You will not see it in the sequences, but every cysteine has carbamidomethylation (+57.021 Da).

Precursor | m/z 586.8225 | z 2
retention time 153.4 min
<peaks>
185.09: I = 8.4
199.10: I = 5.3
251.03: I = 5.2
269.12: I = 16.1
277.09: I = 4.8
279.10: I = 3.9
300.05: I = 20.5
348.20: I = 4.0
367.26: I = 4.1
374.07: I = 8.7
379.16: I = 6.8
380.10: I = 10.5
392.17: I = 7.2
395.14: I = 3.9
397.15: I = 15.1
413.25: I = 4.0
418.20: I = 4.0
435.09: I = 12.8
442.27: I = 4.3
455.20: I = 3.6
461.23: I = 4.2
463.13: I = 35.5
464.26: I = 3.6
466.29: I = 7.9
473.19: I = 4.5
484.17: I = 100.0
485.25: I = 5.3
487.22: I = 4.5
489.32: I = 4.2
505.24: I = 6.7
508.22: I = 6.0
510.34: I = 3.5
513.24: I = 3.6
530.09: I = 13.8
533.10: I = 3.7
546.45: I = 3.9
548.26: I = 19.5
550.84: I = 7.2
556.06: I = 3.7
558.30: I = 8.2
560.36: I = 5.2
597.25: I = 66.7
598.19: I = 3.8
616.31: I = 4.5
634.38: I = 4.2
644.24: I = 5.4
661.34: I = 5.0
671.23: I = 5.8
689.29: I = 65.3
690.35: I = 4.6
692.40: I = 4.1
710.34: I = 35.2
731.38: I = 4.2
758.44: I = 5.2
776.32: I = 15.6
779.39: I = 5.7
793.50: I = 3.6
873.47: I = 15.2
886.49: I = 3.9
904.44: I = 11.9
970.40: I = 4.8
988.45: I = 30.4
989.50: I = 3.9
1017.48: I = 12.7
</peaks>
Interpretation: ALDYLLSQLH (prob. 0.99)
Modified residues: none | Molecular formula: C54H85N13O16 | Monoisotopic mass: 1171.6237 Da | Error: +5.7 ppm | Share of listed intensity explained: 75% | Cleavages seen: 8 of 9 | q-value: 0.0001 | From protein: 40S ribosomal protein S12 (CGC20_17345, A0A3S5H6N5) | Residues: 132-141 | Species: Leishmania donovani
Interpreted peaks:
* 185.09 = b2
* 251.03 = y2-H2O
* 269.12 = y2
* 300.05 = b3
* 379.16 = y3-H2O
* 380.10 = y3-NH3
* 397.15 = y3
* 435.09 = a4
* 463.13 = b4
* 464.26 = b4 isotope
* 484.17 = y4
* 485.25 = y4 isotope
* 548.26 = a5
* 558.30 = b5-H2O
* 597.25 = y5
* 598.19 = y5 isotope
* 661.34 = a6
* 671.23 = b6-H2O
* 689.29 = b6
* 690.35 = b6 isotope
* 692.40 = y6-H2O
* 710.34 = y6
* 776.32 = b7
* 873.47 = y7
* 904.44 = b8
* 970.40 = y8-H2O
* 988.45 = y8
* 1017.48 = b9

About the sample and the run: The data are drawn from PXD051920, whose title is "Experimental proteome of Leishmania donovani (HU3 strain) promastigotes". Sampled organism(s): Leishmania donovani. Sample details: strain: HU3; material: promastigote cells; time: mid-logarithmic growth phase; medium: RPMI with 10% fetal bovine serum and hemin. Peptides were generated by digestion with trypsin. MS/MS acquired on LTQ Orbitrap Velos. Low-resolution MS/MS; allow 0.5 m/z on fragment masses.